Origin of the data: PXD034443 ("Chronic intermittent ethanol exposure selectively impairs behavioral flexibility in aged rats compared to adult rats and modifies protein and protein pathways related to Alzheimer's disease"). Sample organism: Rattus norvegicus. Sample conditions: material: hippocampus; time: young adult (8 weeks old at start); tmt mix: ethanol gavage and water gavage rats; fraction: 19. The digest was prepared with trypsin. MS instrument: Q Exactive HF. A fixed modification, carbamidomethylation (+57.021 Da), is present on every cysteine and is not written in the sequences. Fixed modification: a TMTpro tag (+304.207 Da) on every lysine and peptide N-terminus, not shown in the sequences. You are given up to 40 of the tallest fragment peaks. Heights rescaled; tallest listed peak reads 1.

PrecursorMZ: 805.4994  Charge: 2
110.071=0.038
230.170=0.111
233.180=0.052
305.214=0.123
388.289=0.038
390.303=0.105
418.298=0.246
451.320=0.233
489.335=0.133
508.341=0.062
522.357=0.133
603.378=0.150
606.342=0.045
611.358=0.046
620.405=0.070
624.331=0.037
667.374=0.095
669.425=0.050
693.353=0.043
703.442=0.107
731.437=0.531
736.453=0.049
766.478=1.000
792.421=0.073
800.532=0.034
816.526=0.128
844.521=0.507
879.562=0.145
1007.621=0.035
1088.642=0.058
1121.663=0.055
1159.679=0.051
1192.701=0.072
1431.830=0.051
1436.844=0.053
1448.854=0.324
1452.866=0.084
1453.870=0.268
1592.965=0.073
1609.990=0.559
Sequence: LANQLPFAK
Conf.: 99%
Chemical formula: C63[13C]14H126N14[15N]4O18
Calculated monoisotopic mass: 1608.9849 Da
Precursor mass error: -0.4 ppm
Intensity explained: 73%
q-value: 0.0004
Measured neutral mass: 1608.984 Da
Marked peaks: 451.320 y1; 522.357 y2; 669.425 y3; 766.478 y4; 879.562 y5; 1007.621 y6; 1121.663 y7; 1192.701 y8; 418.298 b1; 489.335 b2; 603.378 b3; 731.437 b4; 844.521 b5; 1088.642 b7; 1159.679 b8; 390.303 a1; 703.442 a4; 816.526 a5; 1609.990 precursor; 305.214 intact tag